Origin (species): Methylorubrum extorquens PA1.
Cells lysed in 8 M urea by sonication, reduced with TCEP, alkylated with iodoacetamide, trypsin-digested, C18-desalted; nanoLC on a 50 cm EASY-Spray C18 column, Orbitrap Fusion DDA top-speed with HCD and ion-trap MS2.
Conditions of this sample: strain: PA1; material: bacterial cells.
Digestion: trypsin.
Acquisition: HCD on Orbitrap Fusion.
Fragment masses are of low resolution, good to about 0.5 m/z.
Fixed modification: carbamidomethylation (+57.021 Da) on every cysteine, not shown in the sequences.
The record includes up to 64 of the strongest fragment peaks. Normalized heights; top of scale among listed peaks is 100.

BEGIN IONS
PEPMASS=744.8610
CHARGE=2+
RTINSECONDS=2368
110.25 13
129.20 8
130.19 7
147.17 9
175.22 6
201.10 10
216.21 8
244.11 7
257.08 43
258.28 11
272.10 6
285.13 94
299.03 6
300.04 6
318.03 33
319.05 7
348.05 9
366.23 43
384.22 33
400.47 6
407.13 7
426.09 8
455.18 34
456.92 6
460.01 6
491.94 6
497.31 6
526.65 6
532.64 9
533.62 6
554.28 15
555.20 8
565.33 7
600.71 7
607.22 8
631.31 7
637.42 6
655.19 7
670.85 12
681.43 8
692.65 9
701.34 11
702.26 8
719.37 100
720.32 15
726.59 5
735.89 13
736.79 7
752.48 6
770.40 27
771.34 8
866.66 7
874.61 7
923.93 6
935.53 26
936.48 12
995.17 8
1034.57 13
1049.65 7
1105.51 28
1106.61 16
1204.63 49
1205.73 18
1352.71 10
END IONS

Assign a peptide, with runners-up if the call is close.
HFVAVTDPGSAMEK (0.99)

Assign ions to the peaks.
y1-H2O 129.20
y1 147.17
a2 257.08
b2 285.13
b3-H2O 366.23
b3 384.22
y3 407.13
b4 455.18
b5 554.28
y5 565.33
b12 2+ 607.22
b6-H2O 637.42
y7-H2O 701.34
y7 719.37
y7 13C 720.32
prec-H2O 2+ 735.89
b7-H2O 752.48
b7 770.40
b7 13C 771.34
y9 935.53
y9 13C 936.48
y10 1034.57
y11 1105.51
y11 13C 1106.61
y12 1204.63
y12 13C 1205.73

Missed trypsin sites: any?
No, none.

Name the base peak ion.
Identity of m/z 719.37: y7 - the last 7 residues (PGSAMEK), charge 1+.